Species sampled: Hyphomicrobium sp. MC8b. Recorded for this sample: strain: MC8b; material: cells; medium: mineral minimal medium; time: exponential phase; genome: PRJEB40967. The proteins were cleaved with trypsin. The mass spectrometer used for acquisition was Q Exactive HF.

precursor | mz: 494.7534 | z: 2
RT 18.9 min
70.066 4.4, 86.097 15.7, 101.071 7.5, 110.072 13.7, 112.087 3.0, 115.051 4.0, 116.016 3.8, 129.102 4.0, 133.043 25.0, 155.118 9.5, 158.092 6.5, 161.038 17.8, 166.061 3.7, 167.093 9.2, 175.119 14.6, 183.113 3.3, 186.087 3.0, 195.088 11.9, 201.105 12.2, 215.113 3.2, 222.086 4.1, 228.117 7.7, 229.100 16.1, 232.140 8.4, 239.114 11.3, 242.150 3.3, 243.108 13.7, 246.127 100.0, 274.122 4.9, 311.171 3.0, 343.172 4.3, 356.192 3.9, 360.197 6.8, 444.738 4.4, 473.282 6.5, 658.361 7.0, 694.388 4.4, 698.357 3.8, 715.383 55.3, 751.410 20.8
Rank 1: C(cam)IGGQIQGR, probability 0.99
Precursor mass error: +0.3 ppm | Matched intensity: 65% | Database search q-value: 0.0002 | Observed mass: 987.492 Da | Stretches of unproven order: C1-I2, G4-Q5
Annotated peaks: 86.097 = Imm-L/I | 101.071 = Imm-Q | 112.087 = Imm-R-NH3 | 115.051 = int. GG | 133.043 = a1 | 158.092 = y1-NH3 | 175.119 = y1 | 186.087 = int. GQ | 215.113 = y2-NH3 | 232.140 = y2 | 242.150 = int. QI | 243.108 = int. GGQ | 246.127 = a2 | 274.122 = b2 | 343.172 = y3-NH3 | 356.192 = int. IGGQ | 360.197 = y3 | 473.282 = y4 | 658.361 = y6 | 698.357 = y7-NH3 | 715.383 = y7